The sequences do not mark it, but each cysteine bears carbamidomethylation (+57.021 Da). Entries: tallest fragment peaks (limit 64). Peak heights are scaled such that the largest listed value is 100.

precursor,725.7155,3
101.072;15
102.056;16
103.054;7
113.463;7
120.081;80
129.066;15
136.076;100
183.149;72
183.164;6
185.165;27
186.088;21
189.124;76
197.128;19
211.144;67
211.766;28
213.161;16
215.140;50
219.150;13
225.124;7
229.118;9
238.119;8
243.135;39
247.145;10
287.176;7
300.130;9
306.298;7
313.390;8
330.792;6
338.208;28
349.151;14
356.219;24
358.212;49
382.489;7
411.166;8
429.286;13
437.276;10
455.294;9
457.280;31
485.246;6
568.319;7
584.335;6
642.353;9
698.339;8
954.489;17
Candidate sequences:
  EILVENGQAVEYGQPLFVIG (90%)
PTMs: none | Chemical formula: C100H155N23O31 | Calculated mass: 2174.1259 Da | Explained intensity: 82% | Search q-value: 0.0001 | Protein match: Biotin carboxyl carrier protein of acetyl-CoA carboxylase (accB, Q0K6X5) | Protein's organism: Cupriavidus necator
Ion assignments: 136.076 [imm(Y)], 120.081 [imm(F)], 189.124 [y2], 183.149 [internal-PL-CO], 211.144 [internal-PL], 215.140 [a2], 358.212 [internal-PLF], 243.135 [b2], 457.280 [internal-PLFV], 338.208 [b3-H2O], 185.165 [internal-LV-CO], 356.219 [b3], 186.088 [internal-GQ], 954.489 [b9], 213.161 [internal-LV], 102.056 [a1], 101.072 [imm(Q)], 349.151 [internal-YGQ], 219.150 [internal-FV-CO], 437.276 [b4-H2O], 247.145 [internal-FV], 229.118 [internal-VE], 455.294 [b4], 300.130 [internal-NGQ], 225.124 [b2-H2O], 584.335 [b5]

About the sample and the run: Taxonomy: Cupriavidus necator H16. Biotinylated promoter DNA on streptavidin magnetic beads pulled down proteins from French-press lysates. Eluates were separated by SDS-PAGE, then in-gel reduced, alkylated and trypsin-digested, and desalted on C18 StageTips. Analysis used a 50 cm C18 nanoLC column on a Q Exactive HF, DDA top10 HCD. Sample conditions: strain: Re2058/pCB113 (derived from H16); material: promoter pull-down eluate from crude protein extract; medium: mineral salts medium with canola oil and urea; treatment: promoter DNA pull-down. The digestion used trypsin. Analysis was carried out on Q Exactive HF. Fragments with a clear isotope pattern were recalculated as singly charged ions.